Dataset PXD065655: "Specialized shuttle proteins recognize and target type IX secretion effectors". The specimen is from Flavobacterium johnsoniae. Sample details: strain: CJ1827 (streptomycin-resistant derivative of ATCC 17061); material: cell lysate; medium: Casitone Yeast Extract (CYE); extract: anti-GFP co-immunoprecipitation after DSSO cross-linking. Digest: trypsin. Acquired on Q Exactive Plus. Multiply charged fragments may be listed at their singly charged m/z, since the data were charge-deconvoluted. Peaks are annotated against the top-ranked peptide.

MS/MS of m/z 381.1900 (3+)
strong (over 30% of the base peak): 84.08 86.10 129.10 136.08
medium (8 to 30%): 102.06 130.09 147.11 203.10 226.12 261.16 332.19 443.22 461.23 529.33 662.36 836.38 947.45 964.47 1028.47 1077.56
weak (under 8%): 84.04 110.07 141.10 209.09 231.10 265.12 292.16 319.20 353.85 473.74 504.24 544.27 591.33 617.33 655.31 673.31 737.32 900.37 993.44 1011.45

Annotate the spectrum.
y1 147.11, y2 261.16, y3 332.19, y4 461.23, y6 737.32, y7 900.37, y8 1028.47, y1-H2O 129.10, y1-NH3 130.09, y4-H2O 443.22, y5-CH4SO 544.27, y6-CH4SO 673.31, y7-CH4SO 836.38, y8-CH4SO 964.47, y8-NH3 1011.45, b5-CH4SO 617.33, E-H2O immonium 84.04, K-NH3 immonium 84.08, L/I immonium 86.10, E immonium 102.06, Y immonium 136.08

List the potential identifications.
LKYEM[Oxidation]EANK
ID confidence: high

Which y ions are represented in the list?
y1, y2, y3, y4, y6, y7 and y8.